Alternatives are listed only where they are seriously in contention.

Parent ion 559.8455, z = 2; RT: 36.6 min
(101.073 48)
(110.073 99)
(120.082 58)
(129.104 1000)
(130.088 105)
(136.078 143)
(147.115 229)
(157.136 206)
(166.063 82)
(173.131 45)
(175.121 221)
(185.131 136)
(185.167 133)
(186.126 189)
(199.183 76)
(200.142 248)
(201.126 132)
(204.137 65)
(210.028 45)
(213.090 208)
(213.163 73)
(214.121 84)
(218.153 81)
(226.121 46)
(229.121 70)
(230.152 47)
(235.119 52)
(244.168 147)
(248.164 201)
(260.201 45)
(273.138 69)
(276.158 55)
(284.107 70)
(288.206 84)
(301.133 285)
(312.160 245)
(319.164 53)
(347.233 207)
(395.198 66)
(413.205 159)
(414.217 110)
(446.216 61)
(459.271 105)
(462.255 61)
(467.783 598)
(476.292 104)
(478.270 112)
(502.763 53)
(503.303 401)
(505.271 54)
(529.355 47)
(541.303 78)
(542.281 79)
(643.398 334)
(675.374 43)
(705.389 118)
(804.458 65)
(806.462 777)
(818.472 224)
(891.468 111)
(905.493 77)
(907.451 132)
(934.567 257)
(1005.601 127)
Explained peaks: y(1) +R = 175.121, y(2) +L = 288.206, y(4) +QL = 529.355, y(5) +N = 643.398, y(6) +Y = 806.462, y(7) +K = 934.567, y(7)^2 = 467.783, y(8) +A = 1005.601, y(8)^2 = 503.303, b(2) +IA = 185.131, b(4) +KY = 476.292, y(7)-NH3^2 = 459.271, a(2) = 157.136, imm. Q = 101.073, imm. Y = 136.078
Potential peptides:
- IAKYNQLLR (fairly confident)
- IAKYNQLIR (doubtful)
These differ only by I and L, which have the same mass.
Modified residues: none
Calculated monoisotopic mass: 1117.6608 Da
Mass error: +14.0 ppm
Explained intensity: 37%
Bonds covered: 7 of 8
Order not shown by the fragments: Q6-L7

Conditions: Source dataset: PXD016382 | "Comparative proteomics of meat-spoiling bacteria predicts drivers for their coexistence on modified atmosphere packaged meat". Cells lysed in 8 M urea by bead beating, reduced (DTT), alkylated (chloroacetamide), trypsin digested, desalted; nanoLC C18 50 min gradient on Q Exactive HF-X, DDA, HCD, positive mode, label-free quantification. Experimental condition: material: bacterial cells; medium: meat simulation medium; time: exponential growth phase. Digested with trypsin. Data were collected with HCD fragmentation on Q Exactive HF-X.